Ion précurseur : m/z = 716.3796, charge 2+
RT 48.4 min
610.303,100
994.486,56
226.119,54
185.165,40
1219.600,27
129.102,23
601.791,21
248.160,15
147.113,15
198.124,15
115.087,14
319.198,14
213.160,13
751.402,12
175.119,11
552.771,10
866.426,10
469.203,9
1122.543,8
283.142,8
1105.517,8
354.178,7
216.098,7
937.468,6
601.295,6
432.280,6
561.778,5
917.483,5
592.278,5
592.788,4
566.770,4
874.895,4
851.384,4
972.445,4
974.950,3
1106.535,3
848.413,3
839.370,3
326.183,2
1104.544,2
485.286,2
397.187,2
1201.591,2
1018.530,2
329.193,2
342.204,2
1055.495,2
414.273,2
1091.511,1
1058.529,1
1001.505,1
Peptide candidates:
1. VIPQGADSTMLATK, probability 99%
Chemical formula: C61H106N16O21S
Precursor mass error: +0.5 ppm
Share of listed intensity explained: 85%
Bond coverage: 10 of 13
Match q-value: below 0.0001
From protein: Nuclear pore complex protein Nup214 (Nup214, Q80U93)
Location: 1066-1079
Protein's organism: Mus musculus
Annotation:
m/z 129.102: y1-H2O
m/z 147.113: y1
m/z 185.165: a2
m/z 198.124: internal PQ-CO
m/z 213.160: b2
m/z 226.119: internal PQ
m/z 248.160: y2
m/z 283.142: internal PQG
m/z 319.198: y3
m/z 354.178: internal PQGA
m/z 414.273: y4-H2O
m/z 432.280: y4
m/z 469.203: internal PQGAD
m/z 552.771: y11-H2O++
m/z 561.778: y11++
m/z 601.295: y12-H2O++
m/z 601.791: y12-NH3++
m/z 610.303: y12++
m/z 751.402: y7
m/z 848.413: y8-H2O
m/z 866.426: y8
m/z 937.468: y9
m/z 994.486: y10
m/z 1104.544: y11-H2O
m/z 1105.517: y11-NH3
m/z 1122.543: y11
m/z 1201.591: y12-H2O
m/z 1219.600: y12

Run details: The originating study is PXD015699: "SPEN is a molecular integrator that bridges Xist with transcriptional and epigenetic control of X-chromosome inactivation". Sample from Mus musculus. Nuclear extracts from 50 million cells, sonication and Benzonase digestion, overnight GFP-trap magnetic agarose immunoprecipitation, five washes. Proteins were proteolysed with trypsin. Acquisition details: instrument Q Exactive HF-X, fragmentation HCD.